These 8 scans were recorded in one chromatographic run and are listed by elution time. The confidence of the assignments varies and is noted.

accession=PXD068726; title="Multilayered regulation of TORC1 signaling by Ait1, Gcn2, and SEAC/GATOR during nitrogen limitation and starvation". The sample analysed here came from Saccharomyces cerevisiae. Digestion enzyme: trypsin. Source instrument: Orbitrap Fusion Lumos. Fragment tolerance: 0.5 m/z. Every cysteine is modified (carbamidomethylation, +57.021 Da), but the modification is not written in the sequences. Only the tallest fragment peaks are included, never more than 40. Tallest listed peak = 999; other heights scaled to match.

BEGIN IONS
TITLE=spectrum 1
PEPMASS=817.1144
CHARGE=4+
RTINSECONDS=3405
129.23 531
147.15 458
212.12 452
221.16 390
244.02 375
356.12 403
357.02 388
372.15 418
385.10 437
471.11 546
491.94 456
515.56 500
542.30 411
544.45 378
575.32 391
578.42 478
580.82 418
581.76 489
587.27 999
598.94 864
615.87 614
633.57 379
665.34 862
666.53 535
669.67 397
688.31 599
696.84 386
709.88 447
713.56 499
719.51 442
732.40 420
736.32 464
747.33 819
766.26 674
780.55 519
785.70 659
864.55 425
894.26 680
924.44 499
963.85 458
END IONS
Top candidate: ARSPLHSNS(+79.97)NNTNNNGANNSNLQTSGMENK
Probability: 30%
Close rivals: ARSPLHS(+79.97)NSNNTNNNGANNSNLQTSGMENK [25%]; ARS(+79.97)PLHSNSNNTNNNGANNSNLQTSGMENK [20%]; ARSPLHSNSNNTNNNGANNS(+79.97)NLQTSGMENK [5%]
Protein match: Fork head protein homolog 2 (FKH2, P41813); Neutral mass: 3264.428 Da
Peak labels (first sequence): 665.34 [y6] | 894.26 [y8] | 766.26 [y7] | 578.42 [y5] | 147.15 [y1] | 580.82 [b11-H3PO4^2+]

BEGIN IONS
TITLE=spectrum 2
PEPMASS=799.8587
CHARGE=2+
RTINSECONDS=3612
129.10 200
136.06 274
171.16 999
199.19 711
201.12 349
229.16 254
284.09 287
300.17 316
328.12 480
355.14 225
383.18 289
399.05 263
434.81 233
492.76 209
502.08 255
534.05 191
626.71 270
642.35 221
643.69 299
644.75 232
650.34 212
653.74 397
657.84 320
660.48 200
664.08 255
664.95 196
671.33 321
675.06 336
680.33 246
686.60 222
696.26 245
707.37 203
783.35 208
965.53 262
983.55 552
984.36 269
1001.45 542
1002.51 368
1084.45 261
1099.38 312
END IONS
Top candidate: VVEATPEDGTASS(+79.97)QK
Probability: 45%
Close rivals: VVEATPEDGTAS(+79.97)SQK [40%]; VVEATPEDGT(+79.97)ASSQK [5%]
Protein match: Transcription factor SPN1 (SPN1, Q06505); Neutral mass: 1597.703 Da
Peak labels (first sequence): 171.16 [a2] | 199.19 [b2] | 1001.45 [y10-H3PO4] | 328.12 [b3] | 300.17 [a3] | 1099.38 [y10] | 399.05 [b4] | 502.08 [y5-H3PO4 or y9^2+] | 492.76 [y9-H2O^2+] | 129.10 [y1-H2O] | 660.48 [y7-H3PO4]

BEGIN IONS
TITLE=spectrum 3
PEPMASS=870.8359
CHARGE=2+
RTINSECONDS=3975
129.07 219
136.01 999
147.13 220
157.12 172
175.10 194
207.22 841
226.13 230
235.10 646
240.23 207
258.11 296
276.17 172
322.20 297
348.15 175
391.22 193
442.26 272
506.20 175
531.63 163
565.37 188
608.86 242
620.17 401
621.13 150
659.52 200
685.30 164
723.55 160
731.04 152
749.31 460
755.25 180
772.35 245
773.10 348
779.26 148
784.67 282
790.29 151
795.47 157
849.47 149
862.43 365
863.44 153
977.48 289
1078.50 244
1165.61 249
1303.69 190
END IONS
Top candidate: YASS(+79.97)SSTDIENDDEK
Probability: 40%
Close rivals: YASSS(+79.97)STDIENDDEK [40%]; YAS(+79.97)SSSTDIENDDEK [10%]; YASSSS(+79.97)TDIENDDEK [5%]
Protein match: DNA damage response protein kinase DUN1 (DUN1, P39009); Neutral mass: 1739.657 Da
Peak labels (first sequence): 207.22 [a2] | 235.10 [b2] | 749.31 [y6] | 620.17 [y5] | 862.43 [y7] | 322.20 [b3] | 258.11 [y2-H2O] | 977.48 [y8] | 1165.61 [y10] | 1078.50 [y9] | 147.13 [y1] | 129.07 [y1-H2O] | 391.22 [y3 or b4-H3PO4] | 565.37 [b6-H3PO4] | 506.20 [y4] | 276.17 [y2] | 863.44 [y7 M+1] | 621.13 [y5 M+1]

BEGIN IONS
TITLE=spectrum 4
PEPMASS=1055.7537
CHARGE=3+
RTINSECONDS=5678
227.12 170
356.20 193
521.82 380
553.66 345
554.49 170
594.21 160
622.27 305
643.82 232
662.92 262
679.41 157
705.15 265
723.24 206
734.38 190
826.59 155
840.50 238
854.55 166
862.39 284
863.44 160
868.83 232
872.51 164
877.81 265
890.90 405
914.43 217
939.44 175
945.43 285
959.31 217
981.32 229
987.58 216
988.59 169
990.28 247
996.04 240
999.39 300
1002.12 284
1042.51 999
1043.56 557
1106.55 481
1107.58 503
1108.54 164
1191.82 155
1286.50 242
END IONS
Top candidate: S(+79.97)DEEHT(+79.97)FETADAGSSATYPM(+15.99)QCSALRK
Probability: 10%
Close rivals: S(+79.97)DEEHTFETADAGSS(+79.97)ATYPM(+15.99)QCSALRK [10%]; S(+79.97)DEEHTFET(+79.97)ADAGSSATYPM(+15.99)QCSALRK [10%]; S(+79.97)DEEHTFETADAGS(+79.97)SATYPM(+15.99)QCSALRK [10%]
Neutral mass: 3164.239 Da
Peak labels (first sequence): 1106.55 [y9] | 553.66 [y9^2+] | 862.39 [y7] | 662.92 [b11-H3PO4^2+] | 981.32 [b18-H3PO4^2+] | 734.38 [y6] | 872.51 [y16^2+] | 863.44 [y7 M+1]

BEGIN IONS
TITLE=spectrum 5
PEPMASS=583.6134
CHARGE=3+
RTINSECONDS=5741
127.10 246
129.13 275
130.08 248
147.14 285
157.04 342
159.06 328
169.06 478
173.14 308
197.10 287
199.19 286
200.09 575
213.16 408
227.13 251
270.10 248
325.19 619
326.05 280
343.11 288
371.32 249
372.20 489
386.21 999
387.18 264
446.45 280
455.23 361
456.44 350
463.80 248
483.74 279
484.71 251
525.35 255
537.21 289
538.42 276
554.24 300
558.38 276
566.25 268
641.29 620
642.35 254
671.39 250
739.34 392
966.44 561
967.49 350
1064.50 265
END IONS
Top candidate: GDSTPVQPDLSVT(+79.97)PQK
Probability: 98%
Elemental formula: C71H118N19O30P; Protein match: Nucleoporin NUP60 (NUP60, P39705); Neutral mass: 1747.818 Da
Peak labels: 641.29 [y6-H3PO4] | 372.20 [y3] | 739.34 [y6] | 455.23 [y4-H3PO4] | 173.14 [b2] | 343.11 [b4-H2O] | 147.14 [y1] | 483.74 [y9-H3PO4^2+ or y8^2+] | 129.13 [y1-H2O] | 1064.50 [y9] | 642.35 [y6-H3PO4 M+1]

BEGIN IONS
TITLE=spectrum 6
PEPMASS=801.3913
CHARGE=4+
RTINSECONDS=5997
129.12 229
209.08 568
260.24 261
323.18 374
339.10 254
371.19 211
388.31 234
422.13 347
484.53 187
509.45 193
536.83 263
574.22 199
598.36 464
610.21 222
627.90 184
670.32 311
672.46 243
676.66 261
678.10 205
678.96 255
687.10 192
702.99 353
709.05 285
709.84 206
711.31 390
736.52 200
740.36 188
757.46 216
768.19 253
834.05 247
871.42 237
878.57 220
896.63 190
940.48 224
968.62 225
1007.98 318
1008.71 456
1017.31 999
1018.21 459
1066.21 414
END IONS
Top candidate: AHNVSTFNNSPGPDNDLIRGS(+79.97)TTEPIQLK
Probability: 40%
Close rivals: AHNVSTFNNSPGPDNDLIRGST(+79.97)TEPIQLK [30%]; AHNVSTFNNSPGPDNDLIRGSTT(+79.97)EPIQLK [30%]
Neutral mass: 3201.536 Da
Peak labels (first sequence): 1017.31 [y18^2+ or y19-H3PO4^2+] | 209.08 [b2] | 598.36 [y5] | 1066.21 [y19^2+] | 323.18 [b3] | 702.99 [b20^3+] | 422.13 [b4] | 536.83 [b10^2+] | 260.24 [y2] | 678.96 [y18^3+] | 834.05 [y15-H3PO4^2+] | 871.42 [b8] | 388.31 [y3] | 129.12 [y1-H2O] | 968.62 [y18-H3PO4^2+] | 940.48 [y16^2+] | 610.21 [b6] | 757.46 [b7] | 371.19 [y3-NH3] | 740.36 [b7-NH3 or y20^3+]

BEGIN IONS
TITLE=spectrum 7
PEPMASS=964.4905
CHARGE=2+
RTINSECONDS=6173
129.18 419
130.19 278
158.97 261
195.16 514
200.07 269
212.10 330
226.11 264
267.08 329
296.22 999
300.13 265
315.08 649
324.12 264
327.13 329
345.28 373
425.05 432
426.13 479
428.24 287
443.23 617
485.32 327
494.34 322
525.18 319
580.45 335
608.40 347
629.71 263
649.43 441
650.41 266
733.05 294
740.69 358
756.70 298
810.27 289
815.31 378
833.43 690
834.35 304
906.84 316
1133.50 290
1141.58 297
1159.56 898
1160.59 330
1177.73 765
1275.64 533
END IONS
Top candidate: KWQPLPPEPLDTT(+79.97)PTK
Probability: 70%
Close rivals: KWQPLPPEPLDT(+79.97)TPTK [20%]
Protein match: Ubiquitin-binding protein CUE5 (CUE5, Q08412); Neutral mass: 1926.966 Da
Peak labels (first sequence): 1177.73 [y11-H3PO4] | 315.08 [b2] | 443.23 [b3] | 1275.64 [y11] | 129.18 [y1-H2O] | 345.28 [y3] | 428.24 [y4-H3PO4] | 158.97 [W immonium]

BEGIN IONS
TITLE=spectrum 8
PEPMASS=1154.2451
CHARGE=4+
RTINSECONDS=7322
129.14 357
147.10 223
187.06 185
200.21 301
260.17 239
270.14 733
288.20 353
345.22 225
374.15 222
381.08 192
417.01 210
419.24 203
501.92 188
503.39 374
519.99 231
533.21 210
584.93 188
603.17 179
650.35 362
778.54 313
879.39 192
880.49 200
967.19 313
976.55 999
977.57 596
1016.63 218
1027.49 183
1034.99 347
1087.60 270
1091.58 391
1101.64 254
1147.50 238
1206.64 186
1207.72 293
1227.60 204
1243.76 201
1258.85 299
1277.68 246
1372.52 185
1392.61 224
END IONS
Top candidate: unidentified
Neutral mass: 4612.951 Da